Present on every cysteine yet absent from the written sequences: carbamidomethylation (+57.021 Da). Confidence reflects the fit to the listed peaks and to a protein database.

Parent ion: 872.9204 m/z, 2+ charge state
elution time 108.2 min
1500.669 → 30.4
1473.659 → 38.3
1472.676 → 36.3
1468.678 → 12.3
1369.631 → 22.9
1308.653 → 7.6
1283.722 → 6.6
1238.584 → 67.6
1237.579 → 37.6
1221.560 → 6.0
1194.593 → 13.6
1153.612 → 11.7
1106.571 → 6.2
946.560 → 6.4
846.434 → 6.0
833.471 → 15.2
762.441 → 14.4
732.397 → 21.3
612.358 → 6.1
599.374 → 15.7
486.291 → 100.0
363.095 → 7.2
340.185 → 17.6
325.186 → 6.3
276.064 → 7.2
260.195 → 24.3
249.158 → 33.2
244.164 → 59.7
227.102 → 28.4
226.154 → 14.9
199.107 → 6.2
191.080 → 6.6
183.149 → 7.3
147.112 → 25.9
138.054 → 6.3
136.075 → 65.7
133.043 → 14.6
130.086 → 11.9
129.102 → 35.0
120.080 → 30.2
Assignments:
y1+: 147.112
y2+: 260.195
y4+: 486.291
y5+: 599.374
y6+: 762.441
y7+: 833.471
y8+: 946.560
y9+: 1106.571
y11+: 1308.653
y12+: 1468.678
y1-H2O+: 129.102
y1-NH3+: 130.086
a2+: 249.158
LPE internal: 340.185
CDS internal: 363.095
C(cam) immonium: 133.043
Y immonium: 136.075
Candidates:
#1 YLCDSCIAYLPEIK 0.99
Theoretical neutral mass: 1743.8212 Da; Intensity explained: 46%; Backbone bonds with an ion: 10 of 13; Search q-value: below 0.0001; Observed mass: 1743.826 Da; Residues whose order the peaks leave open: Y1-L2, D4-S5, P11-E12

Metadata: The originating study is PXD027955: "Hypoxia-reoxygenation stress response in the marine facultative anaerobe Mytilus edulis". The sample originates from Mytilus edulis. Conditions of this sample: material: digestive gland mitochondria; extract: phosphoprotein enrichment; treatment: normoxic control. Proteolysis was carried out with trypsin. The mass spectrometer used for acquisition was Q Exactive.